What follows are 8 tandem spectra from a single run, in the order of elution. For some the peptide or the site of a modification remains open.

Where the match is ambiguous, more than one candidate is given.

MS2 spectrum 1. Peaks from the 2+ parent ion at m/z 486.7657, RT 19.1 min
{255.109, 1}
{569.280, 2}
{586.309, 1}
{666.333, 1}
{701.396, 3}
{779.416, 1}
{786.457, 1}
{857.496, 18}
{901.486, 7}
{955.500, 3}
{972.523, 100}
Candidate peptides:
* DRASRPLSA | 90%
Explained intensity: 92%
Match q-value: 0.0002
Source protein: Microtubule-associated protein 1S (MAP1S, Q66K74)
Organism: Homo sapiens
Order not fixed by the main ion series: A3-R5, P6-A9
Peaks accounted for: 255.109 is b2-NH3, 569.280 is b5-NH3, 586.309 is b5, 666.333 is b6-NH3, 701.396 is y7, 779.416 is b7-NH3, 857.496 is y8, 972.523 is p

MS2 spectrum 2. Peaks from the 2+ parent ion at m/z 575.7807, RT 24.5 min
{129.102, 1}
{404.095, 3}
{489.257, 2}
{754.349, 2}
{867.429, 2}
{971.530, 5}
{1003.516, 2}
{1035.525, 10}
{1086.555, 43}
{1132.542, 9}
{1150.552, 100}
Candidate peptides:
* DRVDREITM(ox) | 60%
Peaks accounted for: 754.349 is b6-NH3, 867.429 is b7-NH3, 971.530 is y8-CH4SO, 1035.525 is y8, 1150.552 is p

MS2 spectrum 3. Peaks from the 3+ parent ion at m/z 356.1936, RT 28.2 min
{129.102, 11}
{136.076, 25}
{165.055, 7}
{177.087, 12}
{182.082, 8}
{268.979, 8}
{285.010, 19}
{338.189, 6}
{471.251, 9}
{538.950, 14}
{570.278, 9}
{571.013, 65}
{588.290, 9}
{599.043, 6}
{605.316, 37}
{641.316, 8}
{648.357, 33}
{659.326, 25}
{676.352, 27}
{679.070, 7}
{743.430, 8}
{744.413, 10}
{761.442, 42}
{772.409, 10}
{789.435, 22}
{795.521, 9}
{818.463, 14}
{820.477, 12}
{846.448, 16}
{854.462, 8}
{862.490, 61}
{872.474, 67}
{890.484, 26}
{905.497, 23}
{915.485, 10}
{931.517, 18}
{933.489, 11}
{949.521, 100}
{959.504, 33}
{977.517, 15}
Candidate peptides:
* ERYRAITSA | 99%
Explained intensity: 63%
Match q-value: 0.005
Order not fixed by the main ion series: E1-R4
Peaks accounted for: 136.076 is imm Y, 177.087 is y2, 588.290 is b4-NH3, 605.316 is b4, 648.357 is a5, 659.326 is b5-NH3, 676.352 is b5, 761.442 is a6, 772.409 is b6-NH3, 789.435 is b6, 862.490 is a7, 872.474 is b7-H2O, 890.484 is b7, 949.521 is a8, 959.504 is b8-H2O, 977.517 is b8

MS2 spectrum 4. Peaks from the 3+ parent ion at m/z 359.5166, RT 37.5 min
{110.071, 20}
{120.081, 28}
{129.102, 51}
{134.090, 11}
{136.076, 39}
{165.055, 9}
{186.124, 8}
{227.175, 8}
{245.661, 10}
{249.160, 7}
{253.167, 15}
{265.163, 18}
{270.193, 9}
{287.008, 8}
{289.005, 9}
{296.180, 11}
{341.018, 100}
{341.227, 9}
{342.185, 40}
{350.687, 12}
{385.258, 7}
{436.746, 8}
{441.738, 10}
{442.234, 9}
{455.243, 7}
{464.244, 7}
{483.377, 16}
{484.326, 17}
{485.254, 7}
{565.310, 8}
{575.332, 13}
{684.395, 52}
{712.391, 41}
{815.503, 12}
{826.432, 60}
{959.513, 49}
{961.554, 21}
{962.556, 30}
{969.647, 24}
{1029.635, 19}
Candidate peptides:
* LRTFGHNTM | 99%
Explained intensity: 31%
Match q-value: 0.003
Source protein: Solute carrier family 12 member 2 (SLC12A2, P55011)
Organism: Homo sapiens
Order not fixed by the main ion series: L1-R2, F4-G5
Peaks accounted for: 110.071 is imm H, 120.081 is imm F, 186.124 is b3++, 253.167 is b2-NH3, 270.193 is b2, 455.243 is b8-H2O++, 464.244 is b8++, 575.332 is b5, 684.395 is a6, 712.391 is b6, 826.432 is b7

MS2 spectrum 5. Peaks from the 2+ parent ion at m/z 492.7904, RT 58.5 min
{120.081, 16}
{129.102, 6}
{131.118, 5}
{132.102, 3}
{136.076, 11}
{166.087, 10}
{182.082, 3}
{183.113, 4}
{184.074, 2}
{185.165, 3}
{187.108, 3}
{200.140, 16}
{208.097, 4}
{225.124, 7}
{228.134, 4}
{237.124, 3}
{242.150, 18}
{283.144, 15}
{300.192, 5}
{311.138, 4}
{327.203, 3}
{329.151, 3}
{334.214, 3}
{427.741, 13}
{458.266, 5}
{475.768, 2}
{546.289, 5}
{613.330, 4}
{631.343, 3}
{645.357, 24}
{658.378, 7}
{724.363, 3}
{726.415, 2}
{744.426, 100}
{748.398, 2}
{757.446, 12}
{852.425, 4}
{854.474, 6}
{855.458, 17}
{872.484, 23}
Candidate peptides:
* NLVEKTPAL | 90%
Explained intensity: 13%
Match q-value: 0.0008
Order not fixed by the main ion series: N1-L2, E4-T6, P7-A8
Peaks accounted for: 132.102 is y1, 200.140 is a2, 228.134 is b2, 300.192 is y3, 327.203 is b3, 658.378 is y6, 757.446 is y7
Another precursor seems to contribute: IQVVREEL/2 at m/z 493.29, with 242.150 is b2, 546.289 is y4, 645.357 is y5, 744.426 is y6, 854.474 is b7, 872.484 is y7

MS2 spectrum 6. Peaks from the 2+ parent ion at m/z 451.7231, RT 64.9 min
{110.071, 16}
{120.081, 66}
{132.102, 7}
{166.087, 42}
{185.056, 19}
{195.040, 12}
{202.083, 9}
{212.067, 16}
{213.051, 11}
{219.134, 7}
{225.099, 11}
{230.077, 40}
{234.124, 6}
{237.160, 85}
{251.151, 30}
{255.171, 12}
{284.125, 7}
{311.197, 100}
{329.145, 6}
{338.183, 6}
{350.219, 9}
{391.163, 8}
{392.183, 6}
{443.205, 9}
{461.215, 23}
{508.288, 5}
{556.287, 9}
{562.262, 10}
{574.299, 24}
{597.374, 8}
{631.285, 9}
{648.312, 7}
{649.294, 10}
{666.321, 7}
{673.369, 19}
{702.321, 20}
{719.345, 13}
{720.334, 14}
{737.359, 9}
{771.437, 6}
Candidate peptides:
* DNVLHSAF | 99%
Explained intensity: 57%
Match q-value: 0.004
Source protein: GDP-L-fucose synthase (GFUS, Q13630)
Organism: Homo sapiens
Order not fixed by the main ion series: D1-N2, H5-S6
Peaks accounted for: 110.071 is imm H, 120.081 is imm F, 166.087 is y1, 202.083 is a2, 212.067 is b2-H2O, 213.051 is b2-NH3, 225.099 is internal HS, 230.077 is b2, 251.151 is internal LH, 329.145 is b3, 338.183 is internal LHS, 350.219 is internal VLH, 443.205 is p-NH3++, 461.215 is y4, 556.287 is y5-H2O, 562.262 is b5-NH3, 574.299 is y5, 648.312 is b6-H2O, 649.294 is b6-NH3, 666.321 is b6, 673.369 is y6, 719.345 is b7-H2O, 720.334 is b7-NH3, 737.359 is b7

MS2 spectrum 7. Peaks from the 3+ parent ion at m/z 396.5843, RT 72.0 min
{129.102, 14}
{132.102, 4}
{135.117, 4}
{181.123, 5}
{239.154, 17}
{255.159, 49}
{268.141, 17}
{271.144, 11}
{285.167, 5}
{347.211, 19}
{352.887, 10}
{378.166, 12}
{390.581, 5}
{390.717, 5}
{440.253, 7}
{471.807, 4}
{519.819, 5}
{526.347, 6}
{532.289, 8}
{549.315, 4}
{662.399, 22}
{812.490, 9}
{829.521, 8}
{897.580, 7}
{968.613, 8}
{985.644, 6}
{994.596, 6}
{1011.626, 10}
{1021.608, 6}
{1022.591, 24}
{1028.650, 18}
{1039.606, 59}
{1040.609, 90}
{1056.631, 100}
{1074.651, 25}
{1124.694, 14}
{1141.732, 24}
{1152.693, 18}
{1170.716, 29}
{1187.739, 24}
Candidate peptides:
* QRLKFRLNL | 99%
Explained intensity: 23%
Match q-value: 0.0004
Source protein: Proteasome subunit beta type-3 (PSMB3, P49720)
Organism: Homo sapiens
Order not fixed by the main ion series: Q1-R2, L3-K4, F5-R6
Peaks accounted for: 132.102 is y1, 268.141 is b2-NH3, 285.167 is b2, 390.581 is p-H2O+++, 471.807 is b7++, 519.819 is b8-H2O++, 526.347 is b4, 662.399 is y5, 812.490 is b6-NH3, 829.521 is b6, 1039.606 is b8-NH3, 1187.739 is p

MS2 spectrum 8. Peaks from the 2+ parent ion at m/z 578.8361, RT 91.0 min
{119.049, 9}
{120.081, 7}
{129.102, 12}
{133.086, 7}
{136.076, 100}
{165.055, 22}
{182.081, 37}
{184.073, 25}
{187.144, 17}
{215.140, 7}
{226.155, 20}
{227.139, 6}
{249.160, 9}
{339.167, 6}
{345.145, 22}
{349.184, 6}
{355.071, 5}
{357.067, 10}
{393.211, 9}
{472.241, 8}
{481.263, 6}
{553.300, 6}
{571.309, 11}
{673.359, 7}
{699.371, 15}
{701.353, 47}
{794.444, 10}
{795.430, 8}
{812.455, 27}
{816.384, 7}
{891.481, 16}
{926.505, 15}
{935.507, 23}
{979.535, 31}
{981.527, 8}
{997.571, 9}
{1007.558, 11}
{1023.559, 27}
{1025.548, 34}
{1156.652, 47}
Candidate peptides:
* NRFPWPKVL | 80%
Peaks accounted for: 120.081 is imm F, 673.359 is a5, 701.353 is b5, 926.505 is b7, 997.571 is a8, 1007.558 is b8-H2O, 1025.548 is b8

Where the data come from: The sample comes from Homo sapiens. Frozen tumour tissue was homogenised and lysed in CHAPS. MHC I complexes were immunoprecipitated with W6/32, eluted with acid and peptides desalted on C18 stage tips. Runs used a nanoLC Aurora 25 cm C18 column with a 106 min gradient on an Orbitrap Ascend in DDA mode. Conditions of this sample: material: primary tumor tissue (colon); clinical group: colorectal adenocarcinoma; extract: HLA class I peptides (W6/32 immunoprecipitation). The experiment did not involve protease digestion of the sample. The instrument in this experiment was Orbitrap Ascend.